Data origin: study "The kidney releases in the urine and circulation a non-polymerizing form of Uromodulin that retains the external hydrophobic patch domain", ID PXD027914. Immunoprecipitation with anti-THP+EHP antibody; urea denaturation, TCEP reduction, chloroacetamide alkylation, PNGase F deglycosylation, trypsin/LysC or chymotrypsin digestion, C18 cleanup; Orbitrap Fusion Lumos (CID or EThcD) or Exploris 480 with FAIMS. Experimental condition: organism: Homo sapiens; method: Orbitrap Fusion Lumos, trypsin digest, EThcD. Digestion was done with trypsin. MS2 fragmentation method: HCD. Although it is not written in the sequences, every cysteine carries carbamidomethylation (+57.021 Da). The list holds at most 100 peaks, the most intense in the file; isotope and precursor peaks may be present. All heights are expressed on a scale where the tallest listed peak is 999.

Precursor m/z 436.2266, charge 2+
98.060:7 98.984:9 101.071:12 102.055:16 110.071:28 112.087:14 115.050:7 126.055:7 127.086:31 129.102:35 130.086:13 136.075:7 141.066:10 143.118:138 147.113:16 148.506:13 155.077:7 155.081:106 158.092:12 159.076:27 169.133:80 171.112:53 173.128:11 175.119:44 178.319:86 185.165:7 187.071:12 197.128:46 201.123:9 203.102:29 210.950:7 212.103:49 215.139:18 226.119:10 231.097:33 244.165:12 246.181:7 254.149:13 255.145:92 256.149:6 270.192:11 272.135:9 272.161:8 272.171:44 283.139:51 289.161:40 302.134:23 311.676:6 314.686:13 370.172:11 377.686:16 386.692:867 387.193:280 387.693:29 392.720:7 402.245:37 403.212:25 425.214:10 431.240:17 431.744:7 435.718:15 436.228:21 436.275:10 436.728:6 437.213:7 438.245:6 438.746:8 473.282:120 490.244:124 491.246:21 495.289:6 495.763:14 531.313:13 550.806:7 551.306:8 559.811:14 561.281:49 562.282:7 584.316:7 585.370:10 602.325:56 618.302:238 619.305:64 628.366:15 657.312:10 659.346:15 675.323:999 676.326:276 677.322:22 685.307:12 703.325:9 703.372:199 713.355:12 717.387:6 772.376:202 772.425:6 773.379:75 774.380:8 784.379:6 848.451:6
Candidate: VPGGASMPR
Probability correct: 0.99
Runners-up: none found
PTMs: none
Elemental formula: C36H62N12O11S
Calculated monoisotopic mass: 870.4382 Da
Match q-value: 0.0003
Matched peaks: 112.087 (R-NH3 immonium) | 115.050 (internal GG) | 127.086 (internal PG-CO) | 141.066 (internal AS-H2O) | 155.081 (internal PG) | 158.092 (y1-NH3) | 159.076 (internal AS) | 169.133 (a2) | 175.119 (y1) | 197.128 (b2) | 212.103 (internal PGG) | 254.149 (b3) | 255.145 (y2-NH3) | 256.149 (y2-NH3 iso1) | 272.171 (y2) | 283.139 (internal PGGA) | 370.172 (internal PGGAS) | 377.686 (y8-H2O²⁺) | 386.692 (y8²⁺) | 387.193 (y8²⁺ iso1) | 387.693 (y8²⁺ iso2) | 403.212 (y3) | 436.228 (prec²⁺) | 436.728 (prec²⁺ iso1) | 490.244 (y4) | 491.246 (y4 iso1) | 561.281 (y5) | 562.282 (y5 iso1) | 618.302 (y6) | 619.305 (y6 iso1) | 657.312 (y7-H2O) | 675.323 (y7) | 676.326 (y7 iso1) | 772.376 (y8) | 773.379 (y8 iso1) | 774.380 (y8 iso2)